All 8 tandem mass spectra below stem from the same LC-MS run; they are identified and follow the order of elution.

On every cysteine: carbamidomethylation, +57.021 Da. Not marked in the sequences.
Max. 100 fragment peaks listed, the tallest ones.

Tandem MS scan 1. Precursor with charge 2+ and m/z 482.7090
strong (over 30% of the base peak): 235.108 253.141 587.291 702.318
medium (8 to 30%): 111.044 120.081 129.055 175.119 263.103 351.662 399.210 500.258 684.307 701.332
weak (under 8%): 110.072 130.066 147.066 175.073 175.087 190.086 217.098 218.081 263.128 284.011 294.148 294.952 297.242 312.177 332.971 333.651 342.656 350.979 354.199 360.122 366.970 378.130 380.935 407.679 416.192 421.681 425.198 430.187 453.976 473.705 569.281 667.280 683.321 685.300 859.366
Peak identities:
175.119: y1 +R
312.177: y2 +H
399.210: y3 +S
500.258: y4 +T
587.291: y5 +S
294.148: y5 2+
702.318: y6 +N(+0.98)
351.662: y6 2+
425.198: y7 2+ +F
263.103: b2 +DF
378.130: b3 +N(+0.98)
569.281: y5-H2O
684.307: y6-H2O
342.656: y6-H2O 2+
416.192: y7-H2O 2+
360.122: b3-H2O
235.108: a2
473.705: p-H2O 2+
110.072: imm(H)
120.081: imm(F)
Call: DFN(+0.98)STSHR [0.99]
PTMs: deamidation on N3
Formula: C39H57N13O16
Bonds covered: 7 of 7
Protein's organism: Homo sapiens
Measured neutral mass: 963.403 Da

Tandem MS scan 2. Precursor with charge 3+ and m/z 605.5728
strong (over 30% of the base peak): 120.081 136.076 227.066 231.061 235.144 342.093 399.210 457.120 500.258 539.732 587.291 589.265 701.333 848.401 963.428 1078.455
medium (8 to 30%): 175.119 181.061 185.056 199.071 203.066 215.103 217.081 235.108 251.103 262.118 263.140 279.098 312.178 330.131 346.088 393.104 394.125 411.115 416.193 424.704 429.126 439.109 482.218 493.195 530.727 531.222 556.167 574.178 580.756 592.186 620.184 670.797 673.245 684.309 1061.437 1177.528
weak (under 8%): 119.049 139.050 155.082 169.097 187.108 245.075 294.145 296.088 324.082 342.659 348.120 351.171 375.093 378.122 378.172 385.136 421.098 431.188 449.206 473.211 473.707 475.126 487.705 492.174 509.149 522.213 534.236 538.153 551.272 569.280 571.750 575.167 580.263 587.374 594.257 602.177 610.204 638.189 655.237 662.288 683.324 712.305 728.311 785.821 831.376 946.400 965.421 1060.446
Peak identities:
175.119: y1 +R
312.178: y2 +H
399.210: y3 +S
500.258: y4 +T
587.291: y5 +S
294.145: y5 2+
701.333: y6 +N
351.171: y6 2+
848.401: y7 +F
424.704: y7 2+
963.428: y8 +D
482.218: y8 2+
1078.455: y9 +D
539.732: y9 2+
1177.528: y10 +V
589.265: y10 2+
670.797: y11 2+ +Y
728.311: y12 2+ +D
785.821: y13 2+ +D
245.075: b2 +ED
475.126: b4 +DD
638.189: b5 +Y
569.280: y5-H2O
683.324: y6-H2O
684.309: y6-NH3
342.659: y6-NH3 2+
831.376: y7-NH3
416.193: y7-NH3 2+
946.400: y8-NH3
473.211: y8-H2O 2+
473.707: y8-NH3 2+
1060.446: y9-H2O
1061.437: y9-NH3
530.727: y9-H2O 2+
531.222: y9-NH3 2+
580.263: y10-H2O 2+
580.756: y10-NH3 2+
662.288: y11-NH3 2+
227.066: b2-H2O
342.093: b3-H2O
457.120: b4-H2O
620.184: b5-H2O
217.081: a2
610.204: a5
187.108: int VD-CO
203.066: int DD-CO
215.103: int VD
231.061: int DD
235.144: int YV-CO
251.103: int DY-CO
262.118: int FN
263.140: int YV
279.098: int DY
330.131: int VDD
346.088: int DDD
394.125: int DDY
492.174: int DDFN
493.195: int DDYV
509.149: int DDDY
120.081: imm(F)
136.076: imm(Y)
Call: EDDDYVDDFNSTSHR [0.99]
PTMs: none
Formula: C74H103N21O33
Bonds covered: 13 of 14
Protein's organism: Homo sapiens
Measured neutral mass: 1813.697 Da

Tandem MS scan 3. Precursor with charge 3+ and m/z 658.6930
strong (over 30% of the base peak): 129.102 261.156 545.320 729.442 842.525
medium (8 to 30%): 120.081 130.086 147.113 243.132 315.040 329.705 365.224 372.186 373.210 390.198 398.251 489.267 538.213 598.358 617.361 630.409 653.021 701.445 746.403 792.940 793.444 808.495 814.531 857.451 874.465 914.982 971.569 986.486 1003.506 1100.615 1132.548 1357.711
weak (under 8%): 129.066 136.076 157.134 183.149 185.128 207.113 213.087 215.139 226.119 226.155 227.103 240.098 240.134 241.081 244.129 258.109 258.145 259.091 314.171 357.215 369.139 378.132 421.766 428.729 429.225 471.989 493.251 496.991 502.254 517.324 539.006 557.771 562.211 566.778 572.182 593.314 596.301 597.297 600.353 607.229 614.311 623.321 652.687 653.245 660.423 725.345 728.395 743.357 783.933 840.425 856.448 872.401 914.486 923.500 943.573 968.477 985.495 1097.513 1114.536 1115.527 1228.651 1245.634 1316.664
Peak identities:
147.113: y1 +K
261.156: y2 +N
390.198: y3 +E
489.267: y4 +V
617.361: y5 +K
746.403: y6 +E
874.465: y7 +Q
1003.506: y8 +E
502.254: y8 2+
1132.548: y9 +E
566.778: y9 2+
1245.634: y10 +L
623.321: y10 2+
1316.664: y11 +A
398.251: b4
545.320: b5 +F
329.705: b6 2+ +L
729.442: b7 +A
365.224: b7 2+
842.525: b8 +L
421.766: b8 2+
971.569: b9 +E
1100.615: b10 +E
1357.711: b12 +QE
792.940: b14 2+ +KV
914.486: b16 2+ +EN
129.102: y1-H2O
130.086: y1-NH3
244.129: y2-NH3
372.186: y3-H2O
728.395: y6-H2O
856.448: y7-H2O
428.729: y7-H2O 2+
429.225: y7-NH3 2+
985.495: y8-H2O
986.486: y8-NH3
493.251: y8-H2O 2+
1114.536: y9-H2O
1115.527: y9-NH3
557.771: y9-H2O 2+
614.311: y10-H2O 2+
783.933: b14-H2O 2+
517.324: a5
701.445: a7
814.531: a8
943.573: a9
652.687: p-H2O 3+
653.021: p-NH3 3+
157.134: int LA-CO
185.128: int LA
215.139: int LE-CO
240.098: int EQ-H2O
240.134: int EK-H2O
241.081: int EE-H2O
243.132: int LE
258.109: int EQ
258.145: int EK
259.091: int EE
314.171: int ALE
357.215: int EKV
120.081: imm(F)
793.444: b14 2+ iso1
Call: RAAVFLALEEQEKVENK [0.99]
PTMs: none
Formula: C87H144N24O28
Bonds covered: 13 of 16
Protein's organism: Homo sapiens
Measured neutral mass: 1973.057 Da

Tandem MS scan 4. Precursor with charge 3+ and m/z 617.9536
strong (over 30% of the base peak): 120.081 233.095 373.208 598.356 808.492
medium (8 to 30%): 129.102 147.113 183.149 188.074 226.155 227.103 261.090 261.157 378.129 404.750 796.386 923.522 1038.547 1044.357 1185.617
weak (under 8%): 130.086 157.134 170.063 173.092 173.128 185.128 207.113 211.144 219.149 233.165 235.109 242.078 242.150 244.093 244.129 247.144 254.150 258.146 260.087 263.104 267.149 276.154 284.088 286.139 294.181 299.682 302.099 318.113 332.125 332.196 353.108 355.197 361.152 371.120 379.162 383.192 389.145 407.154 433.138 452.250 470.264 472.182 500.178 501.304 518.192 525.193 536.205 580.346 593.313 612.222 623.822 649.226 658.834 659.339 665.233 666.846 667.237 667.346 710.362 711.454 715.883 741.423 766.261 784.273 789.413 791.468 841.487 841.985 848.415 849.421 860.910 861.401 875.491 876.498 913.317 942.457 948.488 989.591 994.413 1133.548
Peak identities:
147.113: y1 +K
276.154: y2 +E
373.208: y3 +P
501.304: y4 +K
598.356: y5 +P
299.682: y5 2+
808.492: y7 +PI
404.750: y7 2+
923.522: y8 +D
1038.547: y9 +D
1185.617: y10 +F
593.313: y10 2+
666.846: y11 2+ +F
710.362: y12 2+ +S
796.386: y14 2+ +GD
860.910: y15 2+ +E
261.090: b2 +ME
318.113: b3 +G
433.138: b4 +D
667.237: b6 +SF
1044.357: b9 +FDD
129.102: y1-H2O
130.086: y1-NH3
258.146: y2-H2O
355.197: y3-H2O
242.150: y4-H2O 2+
580.346: y5-H2O
791.468: y7-NH3
649.226: b6-H2O
233.095: a2
183.149: int PI-CO
207.113: int SF-CO
211.144: int PI
226.155: int PK
227.103: int PE
235.109: int SF
242.078: int GDS-H2O
260.087: int GDS
263.104: int FD
284.088: int EGD-H2O
302.099: int EGD
378.129: int FDD
407.154: int GDSF
452.250: int PKPE
120.081: imm(F)
667.346: y11 2+ iso1
Call: MEGDSFFDDPIPKPEK [0.99]
PTMs: none
Formula: C83H122N18O28S
Bonds covered: 14 of 15
Protein's organism: Homo sapiens
Measured neutral mass: 1850.839 Da

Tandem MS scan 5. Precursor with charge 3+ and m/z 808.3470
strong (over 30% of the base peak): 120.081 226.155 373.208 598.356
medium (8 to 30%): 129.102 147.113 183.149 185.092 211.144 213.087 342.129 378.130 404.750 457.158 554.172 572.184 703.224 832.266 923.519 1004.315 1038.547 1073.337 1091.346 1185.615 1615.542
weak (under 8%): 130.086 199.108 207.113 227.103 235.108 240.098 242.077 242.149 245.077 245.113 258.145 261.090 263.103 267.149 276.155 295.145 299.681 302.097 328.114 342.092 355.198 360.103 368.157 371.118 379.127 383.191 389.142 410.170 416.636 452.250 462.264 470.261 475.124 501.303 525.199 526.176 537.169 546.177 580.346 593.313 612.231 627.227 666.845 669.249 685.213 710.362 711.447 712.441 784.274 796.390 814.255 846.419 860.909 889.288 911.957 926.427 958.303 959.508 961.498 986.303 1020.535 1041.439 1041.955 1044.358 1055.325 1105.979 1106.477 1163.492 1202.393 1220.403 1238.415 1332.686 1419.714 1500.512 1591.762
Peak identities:
147.113: y1 +K
276.155: y2 +E
373.208: y3 +P
501.303: y4 +K
598.356: y5 +P
299.681: y5 2+
711.447: y6 +I
404.750: y7 2+ +P
923.519: y8 +D
462.264: y8 2+
1038.547: y9 +D
1185.615: y10 +F
593.313: y10 2+
1332.686: y11 +F
666.845: y11 2+
1419.714: y12 +S
710.362: y12 2+
1591.762: y14 +GD
796.390: y14 2+
860.909: y15 2+ +E
926.427: y16 2+ +M
1105.979: y19 2+ +EDD
1163.492: y20 2+ +D
213.087: b2 +PD
342.129: b3 +E
457.158: b4 +D
572.184: b5 +D
703.224: b6 +M
832.266: b7 +E
889.288: b8 +G
1004.315: b9 +D
1091.346: b10 +S
1238.415: b11 +F
1500.512: b13 +FD
1615.542: b14 +D
129.102: y1-H2O
130.086: y1-NH3
258.145: y2-H2O
355.198: y3-H2O
242.149: y4-H2O 2+
580.346: y5-H2O
1020.535: y9-H2O
554.172: b5-H2O
685.213: b6-H2O
814.255: b7-H2O
986.303: b9-H2O
1073.337: b10-H2O
1220.403: b11-H2O
185.092: a2
183.149: int PI-CO
199.108: int PE-CO
207.113: int SF-CO
211.144: int PI
226.155: int PK
227.103: int PE
235.108: int SF
245.077: int DE
261.090: int ME
263.103: int FD
267.149: int FF-CO
295.145: int FF
302.097: int EGD
328.114: int DDP
342.092: int DED-H2O
360.103: int DED
378.130: int FDD
410.170: int FFD
452.250: int PKPE
525.199: int FFDD
120.081: imm(F)
1106.477: y19 2+ iso1
Call: PDEDDMEGDSFFDDPIPKPEK [0.99]
PTMs: none
Formula: C105H151N23O41S
Bonds covered: 20 of 20
Protein's organism: Homo sapiens
Measured neutral mass: 2422.019 Da

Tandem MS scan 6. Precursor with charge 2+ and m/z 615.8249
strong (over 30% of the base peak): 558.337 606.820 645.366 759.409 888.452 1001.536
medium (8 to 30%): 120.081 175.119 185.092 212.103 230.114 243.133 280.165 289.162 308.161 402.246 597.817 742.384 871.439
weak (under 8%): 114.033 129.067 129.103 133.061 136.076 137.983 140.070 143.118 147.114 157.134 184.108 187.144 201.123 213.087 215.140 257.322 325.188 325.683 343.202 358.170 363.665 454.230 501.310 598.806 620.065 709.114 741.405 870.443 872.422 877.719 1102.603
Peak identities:
175.119: y1 +R
289.162: y2 +N
402.246: y3 +L
501.310: y4 +V
558.337: y5 +G
645.366: y6 +S
759.409: y7 +N
888.452: y8 +E
1001.536: y9 +L
230.114: b2 +QT
343.202: b3 +L
741.405: y7-H2O
742.384: y7-NH3
870.443: y8-H2O
212.103: b2-H2O
213.087: b2-NH3
325.188: b3-H2O
454.230: b4-H2O
606.820: p-H2O 2+
187.144: int TL-CO
215.140: int TL
243.133: int LE
358.170: int NSGV
Call: QTLENSGVLNR [0.99]
PTMs: none
Formula: C50H87N17O19
Bonds covered: 9 of 10
Protein's organism: Homo sapiens
Measured neutral mass: 1229.635 Da

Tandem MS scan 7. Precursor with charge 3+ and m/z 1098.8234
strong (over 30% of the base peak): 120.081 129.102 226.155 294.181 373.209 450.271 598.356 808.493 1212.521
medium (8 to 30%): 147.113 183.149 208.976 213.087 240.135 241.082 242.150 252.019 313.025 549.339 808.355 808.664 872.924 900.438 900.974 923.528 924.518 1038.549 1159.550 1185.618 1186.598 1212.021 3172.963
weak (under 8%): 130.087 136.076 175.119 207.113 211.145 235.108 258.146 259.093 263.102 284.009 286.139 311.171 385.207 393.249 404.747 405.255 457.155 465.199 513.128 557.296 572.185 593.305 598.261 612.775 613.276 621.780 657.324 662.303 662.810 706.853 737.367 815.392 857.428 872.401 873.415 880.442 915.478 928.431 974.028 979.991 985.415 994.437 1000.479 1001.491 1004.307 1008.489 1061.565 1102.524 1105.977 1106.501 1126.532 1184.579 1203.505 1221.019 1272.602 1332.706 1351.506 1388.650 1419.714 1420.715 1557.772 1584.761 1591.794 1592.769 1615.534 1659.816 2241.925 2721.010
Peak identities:
147.113: y1 +K
373.209: y3 +PE
598.356: y5 +PK
808.493: y7 +PI
404.747: y7 2+
923.528: y8 +D
1038.549: y9 +D
1185.618: y10 +F
593.305: y10 2+
1332.706: y11 +F
1419.714: y12 +S
1105.977: y19 2+
1212.021: y21 2+ +PD
129.102: y1-H2O
130.087: y1-NH3
258.146: y2-H2O
242.150: y4-H2O 2+
1203.505: y21-NH3 2+
457.155: int PDED
572.185: int PDEDD
120.081: imm(F)
1212.521: y21 2+ iso1
1420.715: y12 iso1
Call: (+42.01)-GKDKAGLCPDEDDMEGDSFFDDPIPKPEK [0.90]
PTMs: acetylation on the N-terminus
Formula: C141H212N34O53S2
Bonds covered: 11 of 28
Protein's organism: Homo sapiens
Measured neutral mass: 3293.448 Da

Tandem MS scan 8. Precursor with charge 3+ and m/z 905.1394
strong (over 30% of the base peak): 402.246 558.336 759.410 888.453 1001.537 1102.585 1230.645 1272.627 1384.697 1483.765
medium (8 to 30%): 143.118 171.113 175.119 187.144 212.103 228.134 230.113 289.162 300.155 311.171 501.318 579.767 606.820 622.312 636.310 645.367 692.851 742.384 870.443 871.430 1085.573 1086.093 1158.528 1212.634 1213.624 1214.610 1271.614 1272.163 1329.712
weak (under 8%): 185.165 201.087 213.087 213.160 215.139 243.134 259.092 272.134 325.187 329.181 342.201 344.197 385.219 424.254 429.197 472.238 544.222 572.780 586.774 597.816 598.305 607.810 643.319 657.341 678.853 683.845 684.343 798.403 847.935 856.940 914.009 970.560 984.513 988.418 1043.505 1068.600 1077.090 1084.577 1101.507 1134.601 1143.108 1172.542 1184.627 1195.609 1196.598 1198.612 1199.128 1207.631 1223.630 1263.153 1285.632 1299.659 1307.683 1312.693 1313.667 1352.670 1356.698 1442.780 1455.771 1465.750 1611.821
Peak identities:
175.119: y1 +R
289.162: y2 +N
402.246: y3 +L
501.318: y4 +V
558.336: y5 +G
645.367: y6 +S
759.410: y7 +N
888.453: y8 +E
1001.537: y9 +L
1102.585: y10 +T
1230.645: y11 +Q
1329.712: y12 +V
914.009: y16 2+
1143.108: y20 2+
1207.631: y21 2+ +E
1272.163: y22 2+ +E
171.113: b2 +VA
300.155: b3 +E
429.197: b4 +E
544.222: b5 +D
1043.505: b9
1158.528: b10 +D
579.767: b10 2+
1271.614: b11 +L
636.310: b11 2+
1384.697: b12 +L
692.851: b12 2+
1483.765: b13 +V
742.384: b13 2+
1611.821: b14 +Q
856.940: b15 2+ +T
272.134: y2-NH3
385.219: y3-NH3
870.443: y8-H2O
871.430: y8-NH3
984.513: y9-NH3
1084.577: y10-H2O
1212.634: y11-H2O
1213.624: y11-NH3
606.820: y11-H2O 2+
1312.693: y12-NH3
1077.090: y19-NH3 2+
1134.601: y20-NH3 2+
1263.153: y22-H2O 2+
683.845: b12-H2O 2+
684.343: b12-NH3 2+
1465.750: b13-H2O
847.935: b15-H2O 2+
143.118: a2
1356.698: a12
1455.771: a13
185.165: int LV-CO
187.144: int TL-CO
201.087: int AE
212.103: int QT-H2O
213.160: int LV
215.139: int TL
228.134: int VQ
230.113: int QT
243.134: int EL
259.092: int EE
311.171: int VQT-H2O
329.181: int VQT
342.201: int DLL
472.238: int QTLE
1272.627: b11 iso1
Call: VAEEDTELRDLLVQTLENSGVLNR [0.99]
PTMs: none
Formula: C114H193N33O43
Bonds covered: 20 of 23
Protein's organism: Homo sapiens
Measured neutral mass: 2712.396 Da

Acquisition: This sample is of Homo sapiens origin. Fragmentation | HCD.